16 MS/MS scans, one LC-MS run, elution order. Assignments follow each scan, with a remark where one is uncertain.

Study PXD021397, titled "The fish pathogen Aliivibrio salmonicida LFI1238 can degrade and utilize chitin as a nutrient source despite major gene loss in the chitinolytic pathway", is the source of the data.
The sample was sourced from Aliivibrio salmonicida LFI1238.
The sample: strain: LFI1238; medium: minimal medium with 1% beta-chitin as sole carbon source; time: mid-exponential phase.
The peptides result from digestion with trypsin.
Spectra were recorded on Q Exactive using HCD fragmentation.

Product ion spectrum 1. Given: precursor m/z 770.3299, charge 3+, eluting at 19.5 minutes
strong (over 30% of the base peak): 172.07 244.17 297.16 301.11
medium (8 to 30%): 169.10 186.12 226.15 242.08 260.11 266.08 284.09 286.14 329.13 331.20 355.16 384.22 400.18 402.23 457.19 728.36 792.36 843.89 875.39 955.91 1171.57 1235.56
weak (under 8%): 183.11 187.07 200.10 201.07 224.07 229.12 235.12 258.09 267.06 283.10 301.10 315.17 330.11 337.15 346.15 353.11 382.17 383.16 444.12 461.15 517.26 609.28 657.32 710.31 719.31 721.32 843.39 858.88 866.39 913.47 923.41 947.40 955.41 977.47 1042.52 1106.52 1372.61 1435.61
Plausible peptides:
  NGEVC[+57.0215]PAQW[+31.9898]EEGKAGM[+15.9949]DASPK | very likely, 85%
Fragment matches: 244.17: y_2 | 331.20: y_3 | 402.23: y_4 | 517.26: y_5 | 721.32: y_7 | 792.36: y_8 | 977.47: y_10 | 1106.52: y_11 | 1235.56: y_12 | 875.39: y_16 2+ | 955.41: y_17 2+ | 172.07: b_2 | 301.11: b_3 | 400.18: b_4 | 226.15: y_2-H2O | 384.22: y_4-H2O | 657.32: y_7-CH4SO | 728.36: y_8-CH4SO | 913.47: y_10-CH4SO | 1042.52: y_11-CH4SO | 609.28: y_12-H2O 2+ | 1435.61: y_13-H2O | 843.39: y_16-CH4SO 2+ | 866.39: y_16-H2O 2+ | 923.41: y_17-CH4SO 2+ | 283.10: b_3-H2O | 284.09: b_3-NH3 | 382.17: b_4-H2O | 383.16: b_4-NH3 | 169.10: internal PA | 186.12: internal GK | 187.07: internal GE | 200.10: internal AQ | 229.12: internal EV | 258.09: internal C[+57.0215]P | 260.11: internal VC[+57.0215] | 286.14: internal GEV | 297.16: internal PAQ | 315.17: internal EGK | 329.13: internal C[+57.0215]PA | 457.19: internal C[+57.0215]PAQ | 843.89: y_16-CH4SO 2+ isotope | 955.91: y_17 2+ isotope

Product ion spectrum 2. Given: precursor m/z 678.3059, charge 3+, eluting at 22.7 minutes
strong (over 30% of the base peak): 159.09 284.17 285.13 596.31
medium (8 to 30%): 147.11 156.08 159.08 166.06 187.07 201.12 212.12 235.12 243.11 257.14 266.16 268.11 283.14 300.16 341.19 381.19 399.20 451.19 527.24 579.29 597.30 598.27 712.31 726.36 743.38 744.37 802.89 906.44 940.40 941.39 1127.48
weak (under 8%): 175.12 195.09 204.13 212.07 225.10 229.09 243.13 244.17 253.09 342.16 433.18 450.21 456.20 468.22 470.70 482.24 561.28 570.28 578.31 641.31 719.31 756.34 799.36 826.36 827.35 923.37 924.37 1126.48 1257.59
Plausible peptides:
  FHGNAANNN[+0.9840]WYFPTNHK | toss-up, 40%
  FHGNAANNNWYFPTNHK isolated at M+1 | long shot, 25%
  FHGNAANNNWYFPTN[+0.9840]HK | long shot, 10%
  FHGNAANN[+0.9840]NWYFPTNHK | long shot, 10%
Fragment matches under the best match: 147.11: y_1 | 284.17: y_2 | 596.31: y_5 | 743.38: y_6 | 906.44: y_7 | 285.13: b_2 | 342.16: b_3 | 456.20: b_4 | 527.24: b_5 | 598.27: b_6 | 712.31: b_7 | 826.36: b_8 | 941.39: b_9 | 266.16: y_2-H2O | 381.19: y_3-NH3 | 482.24: y_4-NH3 | 578.31: y_5-H2O | 579.29: y_5-NH3 | 726.36: y_6-NH3 | 923.37: b_9-H2O | 924.37: b_9-NH3 | 257.14: a_2 | 570.28: a_6 | 195.09: internal HG | 229.09: internal NN | 243.11: internal GNA | 450.21: internal PTNH | 159.09: immonium W

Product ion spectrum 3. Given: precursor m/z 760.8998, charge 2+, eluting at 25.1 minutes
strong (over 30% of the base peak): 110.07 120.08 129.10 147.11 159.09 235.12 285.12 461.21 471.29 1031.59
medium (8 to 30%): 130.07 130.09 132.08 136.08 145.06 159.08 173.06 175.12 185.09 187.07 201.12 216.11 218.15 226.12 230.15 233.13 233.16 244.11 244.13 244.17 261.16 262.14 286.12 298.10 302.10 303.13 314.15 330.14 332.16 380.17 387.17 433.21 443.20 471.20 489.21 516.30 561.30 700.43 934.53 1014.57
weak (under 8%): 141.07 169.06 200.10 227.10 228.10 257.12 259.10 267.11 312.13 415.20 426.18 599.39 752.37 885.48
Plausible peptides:
  SGTGWPSFTKPINK isolated at M+1 | near certain, 99%
Fragment matches: 147.11: y_1 | 261.16: y_2 | 471.29: y_4 | 599.39: y_5 | 700.43: y_6 | 934.53: y_8 | 1031.59: y_9 | 516.30: y_9 2+ | 145.06: b_2 | 303.13: b_4 | 489.21: b_5 | 129.10: y_1-H2O | 130.09: y_1-NH3 | 244.13: y_2-NH3 | 1014.57: y_9-NH3 | 228.10: b_3-H2O | 285.12: b_4-H2O | 471.20: b_5-H2O | 461.21: a_5 | 141.07: internal GT-H2O | 159.08: internal GT | 185.09: internal PS | 216.11: internal GW-CO | 230.15: internal TK | 244.11: internal GW | 314.15: internal PSF-H2O | 332.16: internal PSF | 433.21: internal PSFT | 561.30: internal PSFTK | 120.08: immonium F | 159.09: immonium W

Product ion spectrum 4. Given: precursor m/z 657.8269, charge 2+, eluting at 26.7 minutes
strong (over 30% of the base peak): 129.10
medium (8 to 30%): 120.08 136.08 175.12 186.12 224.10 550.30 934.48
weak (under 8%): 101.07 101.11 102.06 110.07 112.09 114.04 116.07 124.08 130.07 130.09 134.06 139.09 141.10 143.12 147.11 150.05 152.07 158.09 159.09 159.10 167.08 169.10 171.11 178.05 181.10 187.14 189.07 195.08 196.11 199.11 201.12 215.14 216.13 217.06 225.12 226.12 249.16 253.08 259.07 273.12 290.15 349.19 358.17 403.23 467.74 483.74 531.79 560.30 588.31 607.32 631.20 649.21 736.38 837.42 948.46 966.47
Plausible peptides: no reliable match

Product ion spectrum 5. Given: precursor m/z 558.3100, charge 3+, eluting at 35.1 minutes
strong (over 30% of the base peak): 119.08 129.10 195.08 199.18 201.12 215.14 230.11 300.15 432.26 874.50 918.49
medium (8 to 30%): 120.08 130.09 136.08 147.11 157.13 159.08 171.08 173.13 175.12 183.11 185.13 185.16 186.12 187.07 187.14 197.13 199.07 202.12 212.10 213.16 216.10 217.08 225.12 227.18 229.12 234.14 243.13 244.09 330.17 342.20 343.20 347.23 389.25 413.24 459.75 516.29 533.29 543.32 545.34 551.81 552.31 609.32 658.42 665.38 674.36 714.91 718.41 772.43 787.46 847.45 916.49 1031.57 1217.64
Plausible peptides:
  TQLIDAIAEK[+57.0215]ADLSK | likely, 75%
Fragment matches: 147.11: y_1 | 234.14: y_2 | 347.23: y_3 | 533.29: y_5 | 718.41: y_6 | 847.45: y_7 | 918.49: y_8 | 459.75: y_8 2+ | 1031.57: y_9 | 516.29: y_9 2+ | 551.81: y_10 2+ | 1217.64: y_11 | 609.32: y_11 2+ | 230.11: b_2 | 343.20: b_3 | 129.10: y_1-H2O | 130.09: y_1-NH3 | 212.10: b_2-H2O | 202.12: a_2 | 552.31: precursor-H2O 3+ | 300.15: internal IDA | 342.20: internal LID | 413.24: internal LIDA

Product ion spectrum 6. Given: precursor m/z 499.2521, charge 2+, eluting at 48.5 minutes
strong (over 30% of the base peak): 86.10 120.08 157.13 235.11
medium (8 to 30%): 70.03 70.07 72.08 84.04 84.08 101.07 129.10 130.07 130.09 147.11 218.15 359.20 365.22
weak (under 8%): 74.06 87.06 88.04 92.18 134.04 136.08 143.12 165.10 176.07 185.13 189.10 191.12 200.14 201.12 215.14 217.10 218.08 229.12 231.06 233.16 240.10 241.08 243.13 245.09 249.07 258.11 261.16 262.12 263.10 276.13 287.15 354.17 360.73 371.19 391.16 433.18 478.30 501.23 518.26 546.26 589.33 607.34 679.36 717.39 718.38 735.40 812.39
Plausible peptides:
  N[+0.9840]FQELFAK | near certain, 99%
Fragment matches: 147.11: y_1 | 218.15: y_2 | 365.22: y_3 | 478.30: y_4 | 607.34: y_5 | 735.40: y_6 | 263.10: b_2 | 391.16: b_3 | 129.10: y_1-H2O | 130.09: y_1-NH3 | 200.14: y_2-H2O | 201.12: y_2-NH3 | 589.33: y_5-H2O | 717.39: y_6-H2O | 718.38: y_6-NH3 | 359.20: y_6-H2O 2+ | 245.09: b_2-H2O | 88.04: a_1 | 235.11: a_2 | 215.14: internal EL-CO | 233.16: internal LF-CO | 240.10: internal QE-H2O | 243.13: internal EL | 258.11: internal QE | 261.16: internal LF | 276.13: internal FQ | 371.19: internal QEL | 518.26: internal FQEL | 84.04: immonium E-H2O | 84.08: immonium K-NH3 | 86.10: immonium L/I | 101.07: immonium Q | 120.08: immonium F

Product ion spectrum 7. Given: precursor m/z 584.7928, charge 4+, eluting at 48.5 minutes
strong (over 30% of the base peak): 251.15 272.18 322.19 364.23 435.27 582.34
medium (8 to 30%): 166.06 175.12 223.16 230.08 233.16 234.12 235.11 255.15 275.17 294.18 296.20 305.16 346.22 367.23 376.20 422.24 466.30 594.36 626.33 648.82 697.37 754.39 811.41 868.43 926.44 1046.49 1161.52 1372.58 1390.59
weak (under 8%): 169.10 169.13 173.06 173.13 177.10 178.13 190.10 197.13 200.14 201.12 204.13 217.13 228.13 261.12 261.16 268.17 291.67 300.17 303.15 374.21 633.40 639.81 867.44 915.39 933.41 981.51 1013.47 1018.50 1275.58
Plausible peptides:
  IHLPFGDDRTGSLDGGDFLFR isolated at M+1 | near certain, 99%
Fragment matches: 175.12: y_1 | 322.19: y_2 | 435.27: y_3 | 582.34: y_4 | 291.67: y_4 2+ | 697.37: y_5 | 754.39: y_6 | 811.41: y_7 | 926.44: y_8 | 251.15: b_2 | 364.23: b_3 | 648.82: b_12 2+ | 305.16: y_2-NH3 | 346.22: b_3-H2O | 639.81: b_12-H2O 2+ | 223.16: a_2 | 173.06: internal GD | 173.13: internal SL-CO | 201.12: internal SL | 230.08: internal DGG | 233.16: internal FL-CO | 261.16: internal FL

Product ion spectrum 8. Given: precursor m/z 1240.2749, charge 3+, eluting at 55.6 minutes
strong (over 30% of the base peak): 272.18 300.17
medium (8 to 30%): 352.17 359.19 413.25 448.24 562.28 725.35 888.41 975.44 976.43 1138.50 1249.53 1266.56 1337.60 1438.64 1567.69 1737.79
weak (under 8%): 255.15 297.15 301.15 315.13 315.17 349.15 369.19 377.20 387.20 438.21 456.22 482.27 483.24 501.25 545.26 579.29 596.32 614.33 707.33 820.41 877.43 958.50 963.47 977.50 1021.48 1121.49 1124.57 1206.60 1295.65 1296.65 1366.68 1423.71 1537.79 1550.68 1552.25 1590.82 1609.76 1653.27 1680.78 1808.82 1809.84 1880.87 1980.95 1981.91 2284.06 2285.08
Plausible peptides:
  IWISNPTWANHIGVFTAAGIETAQYSYYNAETK isolated at M+2 | likely, 70%
  IWISNPTWAN[+0.9840]HIGVFTAAGIETAQYSYYNAETK isolated at M+1 | long shot, 30%
Either deamidation, or the instrument picked a heavier isotope.
Fragment matches under the best match: 377.20: y_3 | 448.24: y_4 | 562.28: y_5 | 725.35: y_6 | 888.41: y_7 | 975.44: y_8 | 1138.50: y_9 | 1266.56: y_10 | 1337.60: y_11 | 1438.64: y_12 | 1567.69: y_13 | 1680.78: y_14 | 1737.79: y_15 | 1808.82: y_16 | 2284.06: y_21 | 1552.25: y_28 2+ | 300.17: b_2 | 413.25: b_3 | 614.33: b_5 | 359.19: y_3-H2O | 545.26: y_5-NH3 | 1121.49: y_9-NH3 | 1249.53: y_10-NH3 | 1550.68: y_13-NH3 | 482.27: b_4-H2O | 596.32: b_5-H2O | 272.18: a_2 | 297.15: internal ISN-H2O | 301.15: internal TAQ | 315.13: internal NAE | 315.17: internal ISN | 349.15: internal YNA | 369.19: internal WIS-H2O | 387.20: internal WIS | 456.22: internal PTWA | 501.25: internal WISN | 707.33: internal PTWANH | 1809.84: y_16 isotope | 2285.08: y_21 isotope

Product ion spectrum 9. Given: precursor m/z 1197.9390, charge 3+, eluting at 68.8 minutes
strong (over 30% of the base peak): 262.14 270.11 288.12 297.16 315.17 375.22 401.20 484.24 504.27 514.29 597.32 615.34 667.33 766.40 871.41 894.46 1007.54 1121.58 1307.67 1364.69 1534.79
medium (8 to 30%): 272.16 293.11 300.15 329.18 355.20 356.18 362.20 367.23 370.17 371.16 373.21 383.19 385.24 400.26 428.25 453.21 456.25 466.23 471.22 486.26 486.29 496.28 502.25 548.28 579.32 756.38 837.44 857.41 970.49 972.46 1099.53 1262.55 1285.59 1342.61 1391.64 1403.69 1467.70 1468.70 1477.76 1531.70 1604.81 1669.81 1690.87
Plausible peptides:
  ESALLTPTGNTTALDVEADGVGLGWNLGAVYELDK isolated at M+2 | very likely, 95%
Fragment matches: 262.14: y_2 | 375.22: y_3 | 504.27: y_4 | 667.33: y_5 | 766.40: y_6 | 837.44: y_7 | 894.46: y_8 | 1007.54: y_9 | 1121.58: y_10 | 1307.67: y_11 | 1364.69: y_12 | 1477.76: y_13 | 1534.79: y_14 | 1690.87: y_16 | 288.12: b_3 | 401.20: b_4 | 514.29: b_5 | 615.34: b_6 | 486.26: y_4-H2O | 270.11: b_3-H2O | 383.19: b_4-H2O | 496.28: b_5-H2O | 597.32: b_6-H2O | 373.21: a_4 | 486.29: a_5 | 272.16: internal SAL | 293.11: internal YE | 300.15: internal TPT | 370.17: internal PTGN | 385.24: internal SALL | 471.22: internal PTGNT

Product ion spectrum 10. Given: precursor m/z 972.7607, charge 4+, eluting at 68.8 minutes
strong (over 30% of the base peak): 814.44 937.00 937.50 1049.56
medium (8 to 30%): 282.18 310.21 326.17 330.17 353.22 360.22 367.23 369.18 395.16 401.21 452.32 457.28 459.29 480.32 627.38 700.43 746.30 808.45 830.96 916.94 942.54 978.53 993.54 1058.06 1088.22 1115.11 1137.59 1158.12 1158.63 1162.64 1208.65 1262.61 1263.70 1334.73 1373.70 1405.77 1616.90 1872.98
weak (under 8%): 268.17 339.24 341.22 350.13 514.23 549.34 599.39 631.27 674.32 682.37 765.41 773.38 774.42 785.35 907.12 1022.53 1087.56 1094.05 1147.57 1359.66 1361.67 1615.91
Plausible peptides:
  GLPVLFPVGDFDDVTSIEIPDLWGSFKKPIAAASER isolated at M+1 | very likely, 90%
Fragment matches: 814.44: y_8 | 942.54: y_9 | 774.42: y_14 2+ | 830.96: y_15 2+ | 1872.98: y_17 | 937.00: y_17 2+ | 993.54: y_18 2+ | 1058.06: y_19 2+ | 1158.12: y_21 2+ | 1208.65: y_22 2+ | 1087.56: y_30 3+ | 268.17: b_3 | 367.23: b_4 | 480.32: b_5 | 627.38: b_6 | 765.41: y_14-H2O 2+ | 339.24: a_4 | 452.32: a_5 | 599.39: a_6 | 282.18: internal PIA | 310.21: internal LPV | 326.17: internal IPD | 330.17: internal SIE | 353.22: internal PIAA | 369.18: internal PVGD | 457.28: internal PVLF | 631.27: internal PVGDFD | 937.50: y_17 2+ isotope | 1158.63: y_21 2+ isotope

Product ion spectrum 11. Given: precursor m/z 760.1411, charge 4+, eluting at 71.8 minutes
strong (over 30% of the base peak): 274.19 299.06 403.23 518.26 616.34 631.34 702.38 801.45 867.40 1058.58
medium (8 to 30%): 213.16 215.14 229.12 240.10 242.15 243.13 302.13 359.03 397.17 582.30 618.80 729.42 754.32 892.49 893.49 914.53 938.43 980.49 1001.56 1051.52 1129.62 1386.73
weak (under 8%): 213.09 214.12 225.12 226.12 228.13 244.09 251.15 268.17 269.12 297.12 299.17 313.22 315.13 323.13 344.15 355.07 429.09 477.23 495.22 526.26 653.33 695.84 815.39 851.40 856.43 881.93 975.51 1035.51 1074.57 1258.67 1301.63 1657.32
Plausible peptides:
  MQHLDEIIANATAEIEQAGSLVALDEVR isolated at M+1 | near certain, 98%
Fragment matches: 274.19: y_2 | 403.23: y_3 | 518.26: y_4 | 631.34: y_5 | 702.38: y_6 | 801.45: y_7 | 914.53: y_8 | 1001.56: y_9 | 1058.58: y_10 | 1129.62: y_11 | 1386.73: y_13 | 397.17: b_3 | 754.32: b_6 | 867.40: b_7 | 980.49: b_8 | 1051.52: b_9 | 526.26: b_9 2+ | 618.80: b_11 2+ | 695.84: b_13-H2O 2+ | 213.16: internal LV | 215.14: internal EI-CO | 225.12: internal EI-H2O | 229.12: internal LD | 243.13: internal EI | 251.15: internal HL | 299.17: internal IAN | 302.13: internal TAE | 344.15: internal DEV | 495.22: internal HLDE

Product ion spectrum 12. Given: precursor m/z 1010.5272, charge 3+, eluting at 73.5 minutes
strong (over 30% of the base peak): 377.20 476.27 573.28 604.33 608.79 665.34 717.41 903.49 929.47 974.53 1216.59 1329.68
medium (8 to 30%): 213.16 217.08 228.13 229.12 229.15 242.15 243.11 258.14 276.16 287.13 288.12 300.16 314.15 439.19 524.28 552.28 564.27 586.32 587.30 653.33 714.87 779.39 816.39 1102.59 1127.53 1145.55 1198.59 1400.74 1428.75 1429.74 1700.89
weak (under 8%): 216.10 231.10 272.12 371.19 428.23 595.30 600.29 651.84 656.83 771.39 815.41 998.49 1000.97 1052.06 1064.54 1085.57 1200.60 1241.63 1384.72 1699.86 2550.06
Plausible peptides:
  VSDHLTYLSEAIVEAALNQAWLQVTEK isolated at M+1 | very likely, 90%
  VSDHLTYLSEAIVEAALN[+0.9840]QAWLQVTEK | long shot, 5%
Either deamidation, or the instrument picked a heavier isotope.
Fragment matches under the best match: 276.16: y_2 | 377.20: y_3 | 476.27: y_4 | 604.33: y_5 | 717.41: y_6 | 903.49: y_7 | 974.53: y_8 | 1102.59: y_9 | 1400.74: y_12 | 439.19: b_4 | 552.28: b_5 | 653.33: b_6 | 816.39: b_7 | 929.47: b_8 | 1145.55: b_10 | 573.28: b_10 2+ | 1216.59: b_11 | 608.79: b_11 2+ | 1329.68: b_12 | 665.34: b_12 2+ | 1428.75: b_13 | 714.87: b_13 2+ | 779.39: b_14 2+ | 1699.86: b_16 | 258.14: y_2-H2O | 586.32: y_5-H2O | 587.30: y_5-NH3 | 1085.57: y_9-NH3 | 998.49: b_9-H2O | 1127.53: b_10-H2O | 564.27: b_10-H2O 2+ | 1198.59: b_11-H2O | 524.28: a_5 | 213.16: internal IV | 217.08: internal SE | 228.13: internal LN | 229.12: internal VE | 231.10: internal TE | 242.15: internal LQ | 243.11: internal NQ | 272.12: internal EAA | 288.12: internal SEA | 300.16: internal VEA | 314.15: internal NQA | 371.19: internal VEAA | 428.23: internal WLQ | 1429.74: b_13 isotope

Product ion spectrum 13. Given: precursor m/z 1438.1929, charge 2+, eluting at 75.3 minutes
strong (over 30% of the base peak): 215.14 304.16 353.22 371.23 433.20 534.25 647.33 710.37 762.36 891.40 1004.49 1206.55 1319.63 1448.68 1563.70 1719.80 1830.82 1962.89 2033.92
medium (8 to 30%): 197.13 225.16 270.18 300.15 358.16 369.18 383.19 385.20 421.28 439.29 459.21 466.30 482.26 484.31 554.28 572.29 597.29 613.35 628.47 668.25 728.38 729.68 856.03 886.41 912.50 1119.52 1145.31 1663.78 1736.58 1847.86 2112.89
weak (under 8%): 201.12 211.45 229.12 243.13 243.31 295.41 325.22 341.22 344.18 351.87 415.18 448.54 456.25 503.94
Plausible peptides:
  GVITLEDLADQGVDELSDIEDLTEER isolated at M+1 | near certain, 99%
Fragment matches: 304.16: y_2 | 433.20: y_3 | 534.25: y_4 | 647.33: y_5 | 762.36: y_6 | 891.40: y_7 | 1004.49: y_8 | 1119.52: y_9 | 1206.55: y_10 | 1319.63: y_11 | 1448.68: y_12 | 1563.70: y_13 | 1719.80: y_15 | 1847.86: y_16 | 1962.89: y_17 | 2033.92: y_18 | 270.18: b_3 | 371.23: b_4 | 484.31: b_5 | 613.35: b_6 | 728.38: b_7 | 912.50: b_9 | 1830.82: y_16-NH3 | 353.22: b_4-H2O | 466.30: b_5-H2O | 710.37: b_7-H2O | 197.13: internal IT-H2O | 201.12: internal LS | 215.14: internal IT | 229.12: internal DL | 243.13: internal LE | 300.15: internal DLA | 344.18: internal TLE | 358.16: internal LED | 415.18: internal DLAD | 459.21: internal TLED

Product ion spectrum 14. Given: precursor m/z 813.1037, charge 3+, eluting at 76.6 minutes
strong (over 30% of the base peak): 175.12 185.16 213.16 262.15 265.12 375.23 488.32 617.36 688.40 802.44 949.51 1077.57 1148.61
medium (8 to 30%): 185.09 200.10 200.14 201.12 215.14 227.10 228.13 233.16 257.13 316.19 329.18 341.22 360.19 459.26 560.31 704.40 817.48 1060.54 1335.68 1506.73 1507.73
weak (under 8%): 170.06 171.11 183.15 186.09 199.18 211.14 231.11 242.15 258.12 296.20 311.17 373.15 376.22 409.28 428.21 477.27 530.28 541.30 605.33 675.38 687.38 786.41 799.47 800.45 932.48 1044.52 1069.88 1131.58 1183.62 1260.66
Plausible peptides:
  VIYTLNLLGDWAQFNAELLSR isolated at M+1 | near certain, 99%
Fragment matches: 175.12: y_1 | 262.15: y_2 | 375.23: y_3 | 488.32: y_4 | 617.36: y_5 | 688.40: y_6 | 802.44: y_7 | 949.51: y_8 | 1077.57: y_9 | 1148.61: y_10 | 1506.73: y_13 | 213.16: b_2 | 376.22: b_3 | 477.27: b_4 | 704.40: b_6 | 817.48: b_7 | 932.48: y_8-NH3 | 1060.54: y_9-NH3 | 530.28: y_9-H2O 2+ | 1131.58: y_10-NH3 | 459.26: b_4-H2O | 799.47: b_7-H2O | 800.45: b_7-NH3 | 185.16: a_2 | 171.11: internal LG | 186.09: internal NA | 200.10: internal AQ | 200.14: internal LN-CO | 201.12: internal LS | 215.14: internal TL | 228.13: internal LN | 258.12: internal WA | 265.12: internal YT | 311.17: internal TLN-H2O | 329.18: internal TLN | 341.22: internal LNL | 373.15: internal DWA | 428.21: internal NAEL | 1507.73: y_13 isotope

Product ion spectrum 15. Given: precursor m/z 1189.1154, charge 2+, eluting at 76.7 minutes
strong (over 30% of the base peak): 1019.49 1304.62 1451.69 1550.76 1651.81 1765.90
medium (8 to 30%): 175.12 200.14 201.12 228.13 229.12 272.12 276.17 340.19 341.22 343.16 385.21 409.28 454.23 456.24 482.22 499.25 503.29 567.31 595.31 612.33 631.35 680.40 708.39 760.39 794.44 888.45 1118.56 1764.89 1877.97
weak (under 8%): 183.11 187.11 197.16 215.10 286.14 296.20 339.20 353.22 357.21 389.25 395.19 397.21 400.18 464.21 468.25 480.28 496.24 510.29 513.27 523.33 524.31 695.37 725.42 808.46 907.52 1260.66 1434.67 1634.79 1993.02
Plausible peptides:
  GVDLNLLTVFDAVMQEQNITR isolated at M+1 | near certain, 99%
Fragment matches: 175.12: y_1 | 276.17: y_2 | 389.25: y_3 | 503.29: y_4 | 631.35: y_5 | 760.39: y_6 | 888.45: y_7 | 1019.49: y_8 | 1118.56: y_9 | 595.31: y_10 2+ | 1304.62: y_11 | 1451.69: y_12 | 1550.76: y_13 | 1651.81: y_14 | 1764.89: y_15 | 1877.97: y_16 | 272.12: b_3 | 385.21: b_4 | 499.25: b_5 | 612.33: b_6 | 725.42: b_7 | 1434.67: y_12-NH3 | 1634.79: y_14-NH3 | 482.22: b_5-NH3 | 708.39: b_7-NH3 | 808.46: b_8-H2O | 907.52: b_9-H2O | 357.21: a_4 | 183.11: internal TV-H2O | 187.11: internal VD-CO | 200.14: internal LN-CO | 201.12: internal TV | 215.10: internal VD | 228.13: internal LN | 229.12: internal DL | 286.14: internal DAV | 341.22: internal LNL | 343.16: internal DLN | 456.24: internal DLNL | 1765.90: y_15 isotope

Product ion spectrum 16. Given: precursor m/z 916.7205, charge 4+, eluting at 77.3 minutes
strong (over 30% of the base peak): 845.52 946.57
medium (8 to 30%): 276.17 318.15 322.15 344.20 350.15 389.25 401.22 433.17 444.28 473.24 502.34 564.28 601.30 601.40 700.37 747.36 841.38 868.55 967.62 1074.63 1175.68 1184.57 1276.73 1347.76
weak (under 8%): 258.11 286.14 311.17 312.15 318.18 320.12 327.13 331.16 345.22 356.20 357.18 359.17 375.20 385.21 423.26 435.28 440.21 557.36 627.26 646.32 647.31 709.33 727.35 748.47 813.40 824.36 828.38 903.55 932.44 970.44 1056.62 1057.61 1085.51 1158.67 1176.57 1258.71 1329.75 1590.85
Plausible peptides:
  TLWYYNPFVEQVTLM[+15.9949]GLDQATTQTPFVLLTR isolated at M+2 | very likely, 90%
  TLWYYNPFVEQ[+0.9840]VTLM[+15.9949]GLDQATTQTPFVLLTR isolated at M+1 | long shot, 5%
Either deamidation, or the instrument picked a heavier isotope.
Fragment matches under the best match: 276.17: y_2 | 389.25: y_3 | 502.34: y_4 | 601.40: y_5 | 748.47: y_6 | 845.52: y_7 | 423.26: y_7 2+ | 946.57: y_8 | 1074.63: y_9 | 1175.68: y_10 | 1276.73: y_11 | 1347.76: y_12 | 1590.85: y_14 | 401.22: b_3 | 564.28: b_4 | 727.35: b_5 | 841.38: b_6 | 1085.51: b_8 | 1184.57: b_9 | 1056.62: y_9-H2O | 1057.61: y_9-NH3 | 1258.71: y_11-H2O | 1329.75: y_12-H2O | 709.33: b_5-H2O | 824.36: b_6-NH3 | 258.11: internal EQ | 286.14: internal GLD | 318.15: internal LM[+15.9949]G | 322.15: internal WY-CO | 327.13: internal YY | 331.16: internal TTQ | 344.20: internal PFV | 350.15: internal WY | 357.18: internal VEQ | 359.17: internal NPF | 433.17: internal M[+15.9949]GLD | 473.24: internal PFVE | 601.30: internal PFVEQ | 627.26: internal WYYN | 700.37: internal PFVEQV